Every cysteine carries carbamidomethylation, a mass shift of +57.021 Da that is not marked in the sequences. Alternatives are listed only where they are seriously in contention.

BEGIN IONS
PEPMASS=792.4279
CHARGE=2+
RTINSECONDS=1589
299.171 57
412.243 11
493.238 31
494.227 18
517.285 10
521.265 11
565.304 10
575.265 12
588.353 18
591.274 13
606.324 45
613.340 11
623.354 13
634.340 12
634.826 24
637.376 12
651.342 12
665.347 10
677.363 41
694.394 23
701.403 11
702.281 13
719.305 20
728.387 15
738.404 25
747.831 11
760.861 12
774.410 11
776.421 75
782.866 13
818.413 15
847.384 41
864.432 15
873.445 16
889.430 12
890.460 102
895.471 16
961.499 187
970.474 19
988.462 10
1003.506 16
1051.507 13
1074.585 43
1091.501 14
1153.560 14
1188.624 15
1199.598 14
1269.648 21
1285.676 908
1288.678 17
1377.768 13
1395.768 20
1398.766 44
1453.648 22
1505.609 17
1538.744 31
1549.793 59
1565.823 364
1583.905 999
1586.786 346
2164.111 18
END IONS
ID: QGLPNLANSTAEAVAK
Chance of being right: 99%
Other contenders: none found
PTMs: none | Calculated monoisotopic mass: 1582.8315 Da | Mass error: +6.2 ppm | Matched intensity: 41% | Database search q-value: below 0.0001 | Precursor neutral mass: 1582.841 Da
Interpreted peaks: 776.421 [y8]; 890.460 [y9]; 961.499 [y10]; 1074.585 [y11]; 1188.624 [y12]; 1285.676 [y13]; 1398.766 [y14]; 728.387 [y15(2+)]; 299.171 [b3]; 623.354 [b6]; 694.394 [b7]; 895.471 [b9]; 873.445 [y9-NH3]; 634.340 [y13-H2O(2+)]; 634.826 [y13-NH3(2+)]; 493.238 [b5-NH3]; 606.324 [b6-NH3]; 677.363 [b7-NH3]

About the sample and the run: Sample: Phytophthora nicotianae. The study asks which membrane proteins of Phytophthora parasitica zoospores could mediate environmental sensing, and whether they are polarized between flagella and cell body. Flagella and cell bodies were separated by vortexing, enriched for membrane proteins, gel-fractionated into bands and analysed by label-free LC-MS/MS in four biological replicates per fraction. Conditions of this sample: material: zoospore flagella membrane fraction; time: zoospore stage; medium: V8 liquid medium, then 2% water agar for 7 days, zoospores released in water; extract: membrane-enriched (Mem-PER), SDS-PAGE gel band in-gel tryptic digest. Digest: trypsin. MS used: timsTOF Pro.